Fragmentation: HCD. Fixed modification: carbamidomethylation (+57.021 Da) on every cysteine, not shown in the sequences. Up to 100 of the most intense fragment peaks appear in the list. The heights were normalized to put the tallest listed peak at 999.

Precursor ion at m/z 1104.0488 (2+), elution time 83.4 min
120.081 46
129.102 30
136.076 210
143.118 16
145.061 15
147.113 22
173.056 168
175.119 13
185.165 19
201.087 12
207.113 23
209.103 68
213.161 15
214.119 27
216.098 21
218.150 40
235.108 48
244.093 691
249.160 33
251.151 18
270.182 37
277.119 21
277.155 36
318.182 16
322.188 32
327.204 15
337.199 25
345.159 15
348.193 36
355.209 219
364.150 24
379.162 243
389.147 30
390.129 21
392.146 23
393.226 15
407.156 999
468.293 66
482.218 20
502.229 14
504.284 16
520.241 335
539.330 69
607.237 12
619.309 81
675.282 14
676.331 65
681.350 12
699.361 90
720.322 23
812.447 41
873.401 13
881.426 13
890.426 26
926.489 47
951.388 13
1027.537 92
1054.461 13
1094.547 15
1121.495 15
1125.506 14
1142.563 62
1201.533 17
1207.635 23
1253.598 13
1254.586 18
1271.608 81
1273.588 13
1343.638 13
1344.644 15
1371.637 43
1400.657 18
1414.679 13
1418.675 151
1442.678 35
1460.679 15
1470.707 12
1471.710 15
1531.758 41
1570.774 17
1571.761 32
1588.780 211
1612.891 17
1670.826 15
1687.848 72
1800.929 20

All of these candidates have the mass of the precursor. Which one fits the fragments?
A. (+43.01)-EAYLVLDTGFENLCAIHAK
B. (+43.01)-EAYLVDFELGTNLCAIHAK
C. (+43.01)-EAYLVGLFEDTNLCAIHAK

Chosen: C ((+43.01)-EAYLVGLFEDTNLCAIHAK).

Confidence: 99%
Identified fragments:
ion	m/z
y1	147.113
y2	218.150
y3	355.209
y4	468.293
y5	539.330
y6	699.361
y7	812.447
y8	926.489
y9	1027.537
y10	1142.563
y11	1271.608
y12	1418.675
y13	1531.758
y14	1588.780
y15	1687.848
y16	1800.929
b1	173.056
b2	244.093
b3	407.156
b4	520.241
b5	619.309
b6	676.331
y1-18	129.102
y3-18	337.199
y11-18	1253.598
y11-17	1254.586
y12-18	1400.657
y14-18	1570.774
y14-17	1571.761
y15-17	1670.826
b3-18	389.147
b4-18	502.229
a1	145.061
a2	216.098
a3	379.162
int(LV-28)	185.165
int(AY-28)	207.113
int(HA)	209.103
int(LV)	213.161
int(AY)	235.108
int(YL-28)	249.160
int(IH)	251.151
int(LVG)	270.182
int(FE)	277.119
int(YL)	277.155
int(GLF)	318.182
int(AIH)	322.188
int(LCA)	345.159
int(AYL)	348.193
int(FED)	392.146
int(AIHA)	393.226
int(CAIH)	482.218
imm. F	120.081
imm. Y	136.076